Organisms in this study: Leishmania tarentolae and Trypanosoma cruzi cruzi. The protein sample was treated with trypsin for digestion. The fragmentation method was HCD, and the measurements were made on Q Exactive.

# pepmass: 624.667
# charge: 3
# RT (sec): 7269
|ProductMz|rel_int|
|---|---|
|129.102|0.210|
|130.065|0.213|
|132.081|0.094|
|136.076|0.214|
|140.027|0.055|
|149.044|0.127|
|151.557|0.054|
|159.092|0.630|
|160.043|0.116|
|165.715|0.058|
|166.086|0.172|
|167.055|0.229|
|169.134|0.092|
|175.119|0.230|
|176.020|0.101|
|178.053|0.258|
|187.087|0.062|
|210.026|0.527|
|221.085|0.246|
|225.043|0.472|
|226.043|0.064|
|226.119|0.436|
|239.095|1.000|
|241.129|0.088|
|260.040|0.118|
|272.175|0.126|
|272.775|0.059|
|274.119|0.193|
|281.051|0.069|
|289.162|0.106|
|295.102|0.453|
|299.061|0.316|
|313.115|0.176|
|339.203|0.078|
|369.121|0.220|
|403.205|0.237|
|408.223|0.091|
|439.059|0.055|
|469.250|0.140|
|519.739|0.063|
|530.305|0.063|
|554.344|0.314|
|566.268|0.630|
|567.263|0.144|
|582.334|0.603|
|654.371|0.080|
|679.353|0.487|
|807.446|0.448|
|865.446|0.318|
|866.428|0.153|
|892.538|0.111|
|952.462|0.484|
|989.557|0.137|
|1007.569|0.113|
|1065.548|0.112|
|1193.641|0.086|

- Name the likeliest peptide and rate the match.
  1. TRPNIPQISWIYNGGR [99%]

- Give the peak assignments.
  Y immonium	136.076
W immonium	159.092
y1	175.119
int. PQ	226.119
b2-NH3	241.129
int. SW	274.119
y3	289.162
int. IPQ	339.203
y4	403.205
b4	469.250
a5	554.344
y5	566.268
b5	582.334
y6	679.353
b7	807.446
y8	952.462
b9-H2O	989.557
b9	1007.569
y9	1065.548
b10	1193.641

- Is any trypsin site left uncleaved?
  It has none.

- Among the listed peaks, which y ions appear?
  y1, y3, y4, y5, y6, y8 and y9.

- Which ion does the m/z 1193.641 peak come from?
  m/z 1193.641 corresponds to b10, i.e. the first 10 residues (TRPNIPQISW), charge 1+.

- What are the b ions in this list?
  b4, b5, b7, b9 and b10.